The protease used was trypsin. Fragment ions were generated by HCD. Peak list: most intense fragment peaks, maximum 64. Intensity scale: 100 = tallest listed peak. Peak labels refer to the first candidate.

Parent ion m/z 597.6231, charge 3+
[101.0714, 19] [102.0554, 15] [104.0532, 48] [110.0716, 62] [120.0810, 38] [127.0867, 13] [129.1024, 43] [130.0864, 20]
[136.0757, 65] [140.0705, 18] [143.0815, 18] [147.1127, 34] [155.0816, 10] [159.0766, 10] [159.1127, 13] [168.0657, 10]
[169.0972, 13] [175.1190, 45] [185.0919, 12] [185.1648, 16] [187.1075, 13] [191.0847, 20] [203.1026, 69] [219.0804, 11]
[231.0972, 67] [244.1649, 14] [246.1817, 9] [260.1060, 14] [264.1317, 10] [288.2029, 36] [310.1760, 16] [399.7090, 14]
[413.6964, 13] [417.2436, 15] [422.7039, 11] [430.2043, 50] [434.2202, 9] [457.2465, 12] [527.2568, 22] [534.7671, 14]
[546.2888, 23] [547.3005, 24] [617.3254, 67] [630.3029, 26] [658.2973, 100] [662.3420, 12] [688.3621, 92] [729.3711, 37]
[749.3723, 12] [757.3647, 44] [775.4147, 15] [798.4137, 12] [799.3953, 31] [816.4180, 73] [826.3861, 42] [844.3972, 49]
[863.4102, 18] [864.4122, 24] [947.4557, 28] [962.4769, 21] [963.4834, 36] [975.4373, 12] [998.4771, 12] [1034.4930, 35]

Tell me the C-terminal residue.
It is arginine (R).

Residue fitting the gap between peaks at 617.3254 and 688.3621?
gap=71.0367; residue=alanine (A); residue mass=71.0371

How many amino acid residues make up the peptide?
A total of 16 residues.

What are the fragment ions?
175.12  y1 +R
288.20  y2 +I
417.24  y3 +E
546.29  y4 +E
617.33  y5 +A
688.36  y6 +A
816.42  y7 +Q
947.46  y8 +M
1034.49  y9 +S
430.20  b4
527.26  b5 +P
264.13  b5²⁺
658.30  b6 +M
757.36  b7 +V
844.40  b8 +S
422.70  b8²⁺
975.44  b9 +M
798.41  y7-H2O
799.40  y7-NH3
399.71  y7-H2O²⁺
826.39  b8-H2O
413.70  b8-H2O²⁺
630.30  a6
729.37  a7
143.08  int AA
159.11  int VS-CO
169.10  int VS-H2O
187.11  int VS
191.08  int SM-CO
219.08  int SM
260.11  int MQ
101.07  imm Q
102.06  imm E
104.05  imm M

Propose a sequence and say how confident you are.
RSGEPMVSMQAAEEIR - confident

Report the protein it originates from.
IQ domain-containing protein N (IQCN, Q9H0B3), residues 911 to 926.

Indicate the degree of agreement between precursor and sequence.
Error +1.3 ppm vs. calculated m/z 597.6223.

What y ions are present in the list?
y1, y2, y3, y4, y5, y6, y7, y8 and y9.